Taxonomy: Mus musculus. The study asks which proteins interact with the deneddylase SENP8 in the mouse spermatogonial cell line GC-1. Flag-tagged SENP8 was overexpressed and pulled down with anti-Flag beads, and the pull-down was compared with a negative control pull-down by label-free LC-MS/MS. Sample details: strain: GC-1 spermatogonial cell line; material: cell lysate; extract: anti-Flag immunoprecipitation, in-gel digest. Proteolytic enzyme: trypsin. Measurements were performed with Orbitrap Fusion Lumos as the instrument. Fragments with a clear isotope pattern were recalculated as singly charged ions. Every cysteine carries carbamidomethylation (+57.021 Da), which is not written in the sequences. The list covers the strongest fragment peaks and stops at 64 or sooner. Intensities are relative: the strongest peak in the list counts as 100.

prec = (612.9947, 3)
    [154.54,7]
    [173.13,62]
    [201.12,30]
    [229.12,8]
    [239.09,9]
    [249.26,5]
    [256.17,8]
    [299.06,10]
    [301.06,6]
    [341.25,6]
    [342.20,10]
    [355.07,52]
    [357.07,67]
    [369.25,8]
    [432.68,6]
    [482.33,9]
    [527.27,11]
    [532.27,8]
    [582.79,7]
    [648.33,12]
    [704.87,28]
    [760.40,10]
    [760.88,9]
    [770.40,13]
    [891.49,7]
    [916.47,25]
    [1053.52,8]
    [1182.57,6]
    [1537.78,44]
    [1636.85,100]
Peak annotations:
- 532.27: y4
- 916.47: y8
- 1053.52: y9
- 527.27: y9(2+)
- 1182.57: y10
- 648.33: y11(2+)
- 704.87: y12(2+)
- 1537.78: y13
- 1636.85: y14
- 201.12: b2
- 582.79: y10-H2O(2+)
- 760.40: y13-H2O(2+)
- 760.88: y13-NH3(2+)
- 173.13: a2
- 229.12: internal VE
- 342.20: internal LVE
ID: SLVEIIEHGLVDEQQK
P(correct): 99%
Mods: none; Mass error: -0.3 ppm; Explained intensity: 64%; Bonds covered: 8 of 15; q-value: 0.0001; Precursor neutral mass: 1835.962 Da; Order taken from the database: S1-L2, G9-D12, E13-K16